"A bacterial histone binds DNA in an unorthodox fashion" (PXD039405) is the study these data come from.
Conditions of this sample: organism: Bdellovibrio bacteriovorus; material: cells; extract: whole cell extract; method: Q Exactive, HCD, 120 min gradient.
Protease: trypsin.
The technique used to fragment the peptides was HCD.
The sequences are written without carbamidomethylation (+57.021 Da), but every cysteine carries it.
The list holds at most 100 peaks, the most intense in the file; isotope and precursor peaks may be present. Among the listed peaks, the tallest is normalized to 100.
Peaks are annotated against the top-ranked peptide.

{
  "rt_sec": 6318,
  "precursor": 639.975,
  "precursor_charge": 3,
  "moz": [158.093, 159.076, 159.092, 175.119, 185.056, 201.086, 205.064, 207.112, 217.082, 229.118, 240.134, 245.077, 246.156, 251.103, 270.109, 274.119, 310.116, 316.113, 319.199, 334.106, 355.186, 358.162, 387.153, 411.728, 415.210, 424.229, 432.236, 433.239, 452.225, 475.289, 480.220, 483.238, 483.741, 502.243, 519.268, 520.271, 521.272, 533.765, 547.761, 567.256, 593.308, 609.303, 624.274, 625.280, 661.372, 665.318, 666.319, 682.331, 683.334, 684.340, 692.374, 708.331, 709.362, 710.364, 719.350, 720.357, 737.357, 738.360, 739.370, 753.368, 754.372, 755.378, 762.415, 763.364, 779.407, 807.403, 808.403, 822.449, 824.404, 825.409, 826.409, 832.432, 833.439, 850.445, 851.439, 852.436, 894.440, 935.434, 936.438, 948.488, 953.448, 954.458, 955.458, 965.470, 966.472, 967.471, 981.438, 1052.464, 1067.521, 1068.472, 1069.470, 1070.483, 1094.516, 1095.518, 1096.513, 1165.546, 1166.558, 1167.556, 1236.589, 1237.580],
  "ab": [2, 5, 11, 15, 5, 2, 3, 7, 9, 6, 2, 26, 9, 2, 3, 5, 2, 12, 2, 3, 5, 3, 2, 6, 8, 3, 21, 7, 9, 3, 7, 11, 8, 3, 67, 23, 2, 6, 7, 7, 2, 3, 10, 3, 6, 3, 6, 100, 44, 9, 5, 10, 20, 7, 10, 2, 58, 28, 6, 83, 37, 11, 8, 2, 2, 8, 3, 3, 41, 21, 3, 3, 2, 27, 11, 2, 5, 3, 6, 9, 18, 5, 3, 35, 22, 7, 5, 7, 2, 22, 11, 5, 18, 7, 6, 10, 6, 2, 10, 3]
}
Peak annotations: 175.119 (y1) | 246.156 (y2) | 432.236 (y3) | 519.268 (y4) | 682.331 (y5) | 753.368 (y6) | 824.404 (y7) | 953.448 (y8) | 1068.472 (y9) | 159.076 (b2) | 452.225 (b5) | 567.256 (b6) | 624.274 (b7) | 737.357 (b8) | 850.445 (b9) | 965.470 (b10) | 483.238 (b10 2+) | 1094.516 (b11) | 547.761 (b11 2+) | 1165.546 (b12) | 1236.589 (b13) | 158.093 (y1-NH3) | 415.210 (y3-NH3) | 502.243 (y4-NH3) | 935.434 (y8-H2O) | 240.134 (b3-H2O) | 719.350 (b8-H2O) | 832.432 (b9-H2O) | 424.229 (a5) | 709.362 (a8) | 822.449 (a9) | 201.086 (int EA) | 217.082 (int DE-CO) | 229.118 (int ID) | 245.077 (int DE) | 251.103 (int YS) | 274.119 (int SW) | 310.116 (int GHD) | 316.113 (int DEA) | 358.162 (int IDE) | 387.153 (int DEAA) | 159.092 (imm. W) | 433.239 (y3 13C) | 483.741 (b10 2+ 13C) | 520.271 (y4 13C) | 521.272 (y4 13C2) | 625.280 (b7 13C) | 683.334 (y5 13C) | 684.340 (y5 13C2) | 710.364 (a8 13C) | 720.357 (b8-H2O 13C) | 738.360 (b8 13C) | 739.370 (b8 13C2) | 754.372 (y6 13C) | 755.378 (y6 13C2) | 825.409 (y7 13C) | 826.409 (y7 13C2) | 833.439 (b9-H2O 13C) | 954.458 (y8 13C) | 955.458 (y8 13C2) | 966.472 (b10 13C) | 967.471 (b10 13C2) | 1069.470 (y9 13C) | 1095.518 (b11 13C) | 1096.513 (b11 13C2) | 1166.558 (b12 13C) | 1167.556 (b12 13C2)
Peptide call: ASVGHDGLIDEAAYSWAR (0.99)
Theoretical neutral mass: 1916.9017 Da; Matched intensity: 86%; Backbone bonds with an ion: 14 of 17; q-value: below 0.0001; From protein: Aminopeptidase (B9G79_06505, A0A1Z3N6X9)